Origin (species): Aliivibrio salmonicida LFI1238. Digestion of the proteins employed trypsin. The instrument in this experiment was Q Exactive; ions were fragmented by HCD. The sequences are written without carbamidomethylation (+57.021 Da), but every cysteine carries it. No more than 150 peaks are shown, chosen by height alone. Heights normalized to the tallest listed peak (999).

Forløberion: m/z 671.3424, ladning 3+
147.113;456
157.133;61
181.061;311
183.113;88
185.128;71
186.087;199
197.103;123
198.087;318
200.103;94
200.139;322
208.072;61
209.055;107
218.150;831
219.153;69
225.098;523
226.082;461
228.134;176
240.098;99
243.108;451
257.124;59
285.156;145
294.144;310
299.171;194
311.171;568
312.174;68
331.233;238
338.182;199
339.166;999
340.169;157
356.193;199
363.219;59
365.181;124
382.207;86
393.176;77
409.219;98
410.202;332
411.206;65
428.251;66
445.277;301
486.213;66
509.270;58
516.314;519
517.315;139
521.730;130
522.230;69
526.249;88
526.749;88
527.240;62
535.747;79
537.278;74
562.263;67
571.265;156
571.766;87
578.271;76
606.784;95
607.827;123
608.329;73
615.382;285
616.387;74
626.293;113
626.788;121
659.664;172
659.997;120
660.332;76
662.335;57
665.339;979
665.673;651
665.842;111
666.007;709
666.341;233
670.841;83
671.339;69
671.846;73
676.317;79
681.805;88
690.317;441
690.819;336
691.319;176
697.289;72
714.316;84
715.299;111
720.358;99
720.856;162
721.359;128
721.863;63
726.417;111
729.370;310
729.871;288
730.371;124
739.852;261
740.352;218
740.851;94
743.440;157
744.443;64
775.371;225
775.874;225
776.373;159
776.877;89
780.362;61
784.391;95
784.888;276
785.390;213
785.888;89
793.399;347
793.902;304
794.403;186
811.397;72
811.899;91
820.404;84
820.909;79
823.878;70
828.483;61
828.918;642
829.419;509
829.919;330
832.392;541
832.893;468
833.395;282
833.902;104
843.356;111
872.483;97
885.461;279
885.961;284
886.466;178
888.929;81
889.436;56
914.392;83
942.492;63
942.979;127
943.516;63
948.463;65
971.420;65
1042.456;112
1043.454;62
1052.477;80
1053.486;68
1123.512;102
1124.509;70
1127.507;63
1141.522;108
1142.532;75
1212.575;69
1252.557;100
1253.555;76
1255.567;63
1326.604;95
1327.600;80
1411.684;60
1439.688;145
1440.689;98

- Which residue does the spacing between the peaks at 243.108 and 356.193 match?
  Gap of 113.085 observed, consistent with residue mass 113.084 for leucine or isoleucine (L/I).

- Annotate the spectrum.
  147.113  y1 +K
218.150  y2 +A
331.233  y3 +I
445.277  y4 +N
516.314  y5 +A
615.382  y6 +V
743.440  y7 +Q
872.483  y8 +E
943.516  y9 +A
607.827  y11^2 +RD
665.339  y12^2 +D
729.370  y13^2 +Q
793.399  y14^2 +Q
828.918  y15^2 +A
885.461  y16^2 +L
243.108  b2 +QN
356.193  b3 +L
200.139  y2-18
428.251  y4-17
726.417  y7-17
720.358  y13-18^2
720.856  y13-17^2
784.888  y14-17^2
820.404  y15-17^2
225.098  b2-18
226.082  b2-17
338.182  b3-18
339.166  b3-17
409.219  b4-18
410.202  b4-17
537.278  b5-18
780.362  b7-18
1052.477  b9-17
526.249  b9-18^2
1123.512  b10-17
562.263  b10-17^2
1252.557  b11-17
626.293  b11-18^2
690.317  b12-18^2
739.852  b13-18^2
775.371  b14-18^2
832.392  b15-18^2
888.929  b16-18^2
671.339  parent^3
157.133  LA-28 internal
185.128  LA internal
186.087  AN internal
200.103  AQ internal
228.134  NL internal
257.124  QQ internal
285.156  VAN internal
299.171  NLA internal
219.153  y2 13C
340.169  b3-17 13C
411.206  b4-17 13C
517.315  y5 13C
526.749  b9-18^2 13C
608.329  y11^2 13C
616.387  y6 13C
665.842  y12^2 13C
690.819  b12-18^2 13C
691.319  b12-18^2 13C2
721.359  y13-17^2 13C
721.863  y13-17^2 13C2
729.871  y13^2 13C
730.371  y13^2 13C2
740.352  b13-18^2 13C
740.851  b13-18^2 13C2
744.443  y7 13C
775.874  b14-18^2 13C
776.373  b14-18^2 13C2
776.877  b14-18^2 13C3
785.390  y14-17^2 13C
785.888  y14-17^2 13C2
793.902  y14^2 13C
794.403  y14^2 13C2
820.909  y15-17^2 13C
829.419  y15^2 13C
829.919  y15^2 13C2
832.893  b15-18^2 13C
833.395  b15-18^2 13C2
833.902  b15-18^2 13C3
885.961  y16^2 13C
886.466  y16^2 13C2
889.436  b16-18^2 13C
1053.486  b9-17 13C
1124.509  b10-17 13C
1253.555  b11-17 13C

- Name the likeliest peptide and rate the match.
  QNLAQQDRDAEQVANIAK
Probability: 0.99
Alternative assignments: none in contention